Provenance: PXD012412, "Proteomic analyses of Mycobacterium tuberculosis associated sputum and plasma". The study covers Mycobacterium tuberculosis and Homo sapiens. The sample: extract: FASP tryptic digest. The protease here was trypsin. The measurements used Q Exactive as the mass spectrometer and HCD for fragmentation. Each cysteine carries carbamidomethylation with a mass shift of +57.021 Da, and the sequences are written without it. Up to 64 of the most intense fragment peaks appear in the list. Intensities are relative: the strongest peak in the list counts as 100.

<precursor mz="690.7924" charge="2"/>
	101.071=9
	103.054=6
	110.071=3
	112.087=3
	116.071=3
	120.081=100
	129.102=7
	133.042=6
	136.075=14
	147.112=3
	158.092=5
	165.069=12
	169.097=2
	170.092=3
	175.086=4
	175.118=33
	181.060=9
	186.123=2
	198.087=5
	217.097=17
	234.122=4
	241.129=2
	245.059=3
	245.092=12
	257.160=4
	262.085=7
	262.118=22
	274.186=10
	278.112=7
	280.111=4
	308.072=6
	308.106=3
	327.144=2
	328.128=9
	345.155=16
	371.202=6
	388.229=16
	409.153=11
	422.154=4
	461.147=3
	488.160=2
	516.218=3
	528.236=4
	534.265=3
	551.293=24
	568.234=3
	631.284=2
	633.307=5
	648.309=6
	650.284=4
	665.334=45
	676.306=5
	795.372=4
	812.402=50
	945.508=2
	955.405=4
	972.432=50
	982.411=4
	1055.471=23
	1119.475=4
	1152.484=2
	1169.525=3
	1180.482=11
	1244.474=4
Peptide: FNM(ox)CFNYNVR
Reliability: 99%
Molecular formula: C60H85N17O17S2
Calculated mass: 1379.5751 Da
Explained intensity: 75%
Protein match: Mucin-5B (MUC5B, Q9HC84)
Protein's organism: Homo sapiens
Order not shown by the fragments: F1-N2
Annotation:
	101.071=9 ?
	103.054=6 ?
	110.071=3 ?
	112.087=3 imm(R-NH3)
	116.071=3 ?
	120.081=100 imm(F)
	129.102=7 ?
	133.042=6 imm(C(cam))
	136.075=14 imm(Y)
	147.112=3 ?
	158.092=5 y1-NH3
	165.069=12 ?
	169.097=2 ?
	170.092=3 ?
	175.086=4 ?
	175.118=33 y1
	181.060=9 ?
	186.123=2 ?
	198.087=5 ?
	217.097=17 ?
	234.122=4 a2
	241.129=2 ?
	245.059=3 ?
	245.092=12 b2-NH3
	257.160=4 y2-NH3
	262.085=7 int. NM(ox)
	262.118=22 b2
	274.186=10 y2
	278.112=7 int. NY
	280.111=4 int. CF-CO
	308.072=6 int. M(ox)C
	308.106=3 int. CF
	327.144=2 ?
	328.128=9 ?
	345.155=16 b3-CH4SO
	371.202=6 y3-NH3
	388.229=16 y3
	409.153=11 b3
	422.154=4 ?
	461.147=3 ?
	488.160=2 ?
	516.218=3 ?
	528.236=4 ?
	534.265=3 y4-NH3
	551.293=24 y4
	568.234=3 ?
	631.284=2 ?
	633.307=5 ?
	648.309=6 y5-NH3
	650.284=4 ?
	665.334=45 y5
	676.306=5 ?
	795.372=4 y6-NH3
	812.402=50 y6
	945.508=2 ?
	955.405=4 y7-NH3
	972.432=50 y7
	982.411=4 ?
	1055.471=23 y8-CH4SO
	1119.475=4 y8
	1152.484=2 ?
	1169.525=3 ?
	1180.482=11 ?
	1244.474=4 ?